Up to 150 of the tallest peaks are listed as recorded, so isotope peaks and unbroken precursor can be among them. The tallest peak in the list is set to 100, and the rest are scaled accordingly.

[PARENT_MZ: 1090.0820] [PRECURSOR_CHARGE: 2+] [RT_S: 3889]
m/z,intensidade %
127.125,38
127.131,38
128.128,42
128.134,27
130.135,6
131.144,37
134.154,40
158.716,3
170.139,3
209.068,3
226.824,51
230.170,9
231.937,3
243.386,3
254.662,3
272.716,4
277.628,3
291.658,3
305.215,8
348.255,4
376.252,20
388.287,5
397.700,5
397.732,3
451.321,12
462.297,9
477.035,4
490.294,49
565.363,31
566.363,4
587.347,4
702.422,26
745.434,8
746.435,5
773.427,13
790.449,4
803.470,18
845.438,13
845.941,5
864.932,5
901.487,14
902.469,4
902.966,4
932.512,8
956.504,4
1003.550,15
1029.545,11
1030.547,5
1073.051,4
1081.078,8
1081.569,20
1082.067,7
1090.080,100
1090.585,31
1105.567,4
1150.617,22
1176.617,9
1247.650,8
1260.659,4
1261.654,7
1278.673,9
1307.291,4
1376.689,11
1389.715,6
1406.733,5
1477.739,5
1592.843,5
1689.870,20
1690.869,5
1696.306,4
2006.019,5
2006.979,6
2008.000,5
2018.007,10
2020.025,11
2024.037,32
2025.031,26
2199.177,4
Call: (+304.21)-ANPWQQFAETHNK(+304.21) (0.99)
Monoisotopic mass: 2178.1467 Da
Error: +1.2 ppm
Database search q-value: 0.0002
Peak identities: reporter ion at 127.13, reporter ion at 127.13, reporter ion at 128.13, reporter ion at 128.13, reporter ion at 130.14, reporter ion at 131.14, reporter ion at 134.15, whole tag at 305.22, a1 at 348.26, b1 at 376.25, y1 at 451.32, a2 at 462.30, b2 at 490.29, y2 at 565.36, y2 M+1 at 566.36, b3 at 587.35, y3 at 702.42, a4 at 745.43, a4 M+1 at 746.44, b4 at 773.43, y4 at 803.47, y11++ at 845.44, y11++ M+1 at 845.94, b12++ at 864.93, b5 at 901.49, y5 at 932.51, y6 at 1003.55, b6 at 1029.55, b6 M+1 at 1030.55, p-H2O++ at 1081.08, p-NH3++ at 1081.57, p-NH3++ M+1 at 1082.07, p++ at 1090.08, p++ M+1 at 1090.59, y7 at 1150.62, b7 at 1176.62, b8 at 1247.65, y8-H2O at 1260.66, y8-NH3 at 1261.65, y8 at 1278.67, b9 at 1376.69, y9-NH3 at 1389.72, y9 at 1406.73, b10 at 1477.74, y11 at 1689.87, y11 M+1 at 1690.87

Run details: Protease: trypsin. The mass spectrometer used for acquisition was Orbitrap Fusion Lumos.